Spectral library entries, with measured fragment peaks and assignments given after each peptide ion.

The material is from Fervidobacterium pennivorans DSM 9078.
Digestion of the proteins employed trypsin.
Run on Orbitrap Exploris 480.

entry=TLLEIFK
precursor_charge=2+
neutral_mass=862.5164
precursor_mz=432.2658
Mass               relative abundance Annotation
--------------------------------------------------------
120.0809           857                immonium F
129.1023           1074               y1-H2O
130.0863           487                y1-NH3
136.0757           1268
142.1226           243
143.1177           485
147.1129           1155               y1
169.1335           271
175.1196           142
183.1493           144
187.1441           9999               a2
197.1284           214                b2-H2O
199.1803           338                internal LL-CO
211.1444           254
215.1390           1986               b2
221.1284           124
222.6567           122
226.5596           449
227.1761           285                internal LL
233.1650           276                internal IF-CO
243.1341           2137               internal LE
249.1239           178
249.1598           510
260.1965           184
261.1601           223                internal IF
276.1714           362                y2-H2O
277.1518           192                y2-NH3
294.1813           2619               y2
324.2280           150
328.2245           133                b3
356.2183           1188               internal LLE
390.2010           106                internal EIF
407.2657           1010               y3
470.3372           153
471.3376           361
475.2913           143
503.2871           132                internal LEIF
518.2973           263                y4-H2O
536.3081           849                y4
547.3390           173
584.4200           155
585.4210           215
649.3917           3444               y5
751.4188           108
762.4767           413                y6
//
ID confidence: 0.99

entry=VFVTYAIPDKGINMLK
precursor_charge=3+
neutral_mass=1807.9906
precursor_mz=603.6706
Mass               relative abundance Annotation
--------------------------------------------------------
120.0807           9198               immonium F
129.1021           4411               y1-H2O
130.0861           759                y1-NH3
136.0755           4616               immonium Y
147.1125           1477               y1
157.1337           584
159.0917           626
173.1279           501                internal VT-CO
175.1189           973
183.1488           743                internal IP-CO
199.1076           2101
201.1233           1262               internal VT
211.1440           489                internal IP
213.0867           448                internal PD
219.1488           9989               a2
226.5315           527
226.5628           1504
227.1020           2741
228.1716           507
229.1545           788
235.1077           1246               internal YA
237.1231           1232               internal TY-CO
244.1652           476
247.1439           5161               b2
249.1587           1379
260.1975           448                y2
265.1179           2106               internal TY
326.1704           1218               internal IPD
336.1549           3645               internal TYA
344.1696           557
346.1715           1087
348.1910           472                internal FVT
364.1859           802                internal VTY
376.1165           1377
435.2230           1925               internal VTYA
449.2398           512                internal TYAI
455.2113           1069
468.2911           1071
505.2822           450                y4
508.2833           2289               y9++
564.8250           457                y10++
575.2842           738
586.3169           547
625.3250           596
638.3977           2358
675.3867           885                y6
682.3771           493
716.4294           524
732.3981           1009               y13++
751.4804           1106
756.3694           1131
803.4836           1248               y7
865.4555           565
869.4510           1327
880.5238           1783
918.5082           538                y8
929.4625           892
979.5937           1784
998.5417           548                y9-NH3
1015.5583          9999               y9
1108.6272          531
1128.6481          899                y10
1199.6768          812                y11
1362.7471          453                y12
//
ID confidence: 0.99

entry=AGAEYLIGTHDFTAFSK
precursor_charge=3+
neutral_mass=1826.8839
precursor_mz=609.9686
Mass               relative abundance Annotation
--------------------------------------------------------
120.0808           5864               immonium F
129.0658           9999               b2
129.1019           6230               y1-H2O
130.0863           1584               y1-NH3
136.0755           6967               immonium Y
147.1128           3430               y1
155.0812           5000               internal TA-H2O
171.1131           842                internal IG
173.0914           2220               internal TA
175.1193           815
199.1799           1954               internal LI-CO
200.1026           4729               b3
201.0865           3222               internal AE
216.1343           843                y2-H2O
221.1285           1091
226.5345           4287
226.5667           6445
227.1750           752                internal LI
234.1449           4511               y2
244.1662           629
247.1085           1033
249.1259           837
249.1597           3747
253.0935           633                internal HD
258.1087           2636               internal GAE
265.1180           1634               internal EY-CO
277.1532           2895               y5++
293.1125           2315               internal EY
301.1512           1009               a4
329.1470           1020               b4
355.0705           2048
364.1499           1732               internal AEY
381.2138           1971               y3
399.2269           649
406.1969           1033               internal EYL
421.1706           1168               internal GAEY
452.2516           840                y4
476.7291           3095               y8++
516.2306           795
527.2535           1091               y9++
534.2529           775
546.7554           716                y10-H2O++
553.3057           839                y5
555.7631           4270               y10++
603.2975           1172               y11-H2O++
612.3045           4577               y11++
645.3387           748
668.8516           2356               y12++
700.3662           1959               y6
729.4257           737
750.3845           2441               y13++
805.8937           1019               y14-H2O++
814.9093           1103               y14++
815.3932           3344               y7
843.3951           957
877.3787           766
878.4009           710
952.4481           2142               y8
1053.5078          954                y9
1054.4956          751
1092.5226          748                y10-H2O
1110.5170          6742               y10
1119.5553          670
1223.6067          3454               y11
//
ID confidence: 0.99

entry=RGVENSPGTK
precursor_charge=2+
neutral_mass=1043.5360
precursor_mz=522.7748
Mass               relative abundance Annotation
--------------------------------------------------------
129.1021           9999               y1-H2O
130.0863           3715               y1-NH3
147.1127           5811               y1
155.0813           1108               internal PG
157.1089           545
175.1185           806
200.1393           671
210.1245           455
212.1386           454
226.5409           2314
226.5743           840
228.1336           674
230.1506           1081               y2-H2O
240.1340           435
248.1607           2539               y2
256.1306           1101               internal PGT
258.1436           570
261.1559           361
275.2086           436
305.1820           762                y3
308.1648           559
313.1562           532                b6-H2O++
322.1630           507                b6++
384.2241           994                y4-H2O
402.2339           4809               y4
426.7176           468
442.2415           1710               b4
449.7206           494                b9++
459.2546           822
471.2577           361                y5-H2O
489.2670           644                y5
493.2503           399
504.7663           881
505.2633           1496
505.7589           1011
506.2526           402
513.7698           4086               prec-H2O++
514.2659           5435               prec-NH3++
556.2844           2876               b5
598.2945           483
603.3091           431                y6
613.3037           451
615.3206           4101               a6
625.3069           1416               b6-H2O
626.2913           1117               b6-NH3
643.3152           8143               b6
717.4169           568
732.3624           383
769.4086           1116
770.3997           465
780.3615           746                b8-NH3
781.3762           360
797.2165           437
797.3909           5460               b8
846.4601           1059
853.4216           860
854.4234           1661
870.4424           2992               a9
880.4328           947                b9-H2O
881.4243           730
888.4481           860                y9
898.4399           3522               b9
915.4632           625
916.4511           1059
//
ID confidence: 0.99